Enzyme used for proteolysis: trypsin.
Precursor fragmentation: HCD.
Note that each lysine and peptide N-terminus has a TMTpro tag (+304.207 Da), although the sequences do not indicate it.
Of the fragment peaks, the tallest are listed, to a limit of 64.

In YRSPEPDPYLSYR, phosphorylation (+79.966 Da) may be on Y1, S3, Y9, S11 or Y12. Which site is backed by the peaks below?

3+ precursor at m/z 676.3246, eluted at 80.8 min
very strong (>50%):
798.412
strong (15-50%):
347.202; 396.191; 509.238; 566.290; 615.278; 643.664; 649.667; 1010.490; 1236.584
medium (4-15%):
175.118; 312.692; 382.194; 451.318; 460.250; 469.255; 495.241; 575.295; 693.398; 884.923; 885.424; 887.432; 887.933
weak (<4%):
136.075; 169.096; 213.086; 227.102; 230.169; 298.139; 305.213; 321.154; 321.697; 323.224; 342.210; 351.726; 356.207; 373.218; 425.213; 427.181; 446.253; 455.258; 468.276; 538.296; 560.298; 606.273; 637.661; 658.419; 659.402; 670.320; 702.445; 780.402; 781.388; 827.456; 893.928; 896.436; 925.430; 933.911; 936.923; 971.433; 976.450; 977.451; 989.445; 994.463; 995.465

The modification lies on S3, hence YRS[+79.9663]PEPDPYLSYR. The assignment to S3 agrees with b2^2 at 312.692 and b1 at 468.276, while the assignment to Y1 does not. Fits S3, not Y9: b3^2 at 396.191, y6 at 798.412 and y8 at 1010.490. Ion(s) b3^2 at 396.191, y6 at 798.412 and y8 at 1010.490: match for S3, no match for S11.

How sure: firm, 99%
Peaks accounted for:
175.118 → y1 +R
425.213 → y3 +SY
538.296 → y4 +L
798.412 → y6 +PY
1010.490 → y8 +PD
1236.584 → y10 +PE
468.276 → b1 +Y
312.692 → b2^2 +R
396.191 → b3^2 +S[+79.9663]
509.238 → b5^2 +PE
615.278 → b7^2 +PD
321.154 → y2-17
780.402 → y6-18
781.388 → y6-17
693.398 → b3-98
347.202 → b3-98^2
460.250 → b5-98^2
566.290 → b7-98^2
606.273 → b7-18^2
643.664 → precursor-98^3
670.320 → precursor-18^3
213.086 → int. PD
227.102 → int. PE
136.075 → Y immonium
305.213 → whole tag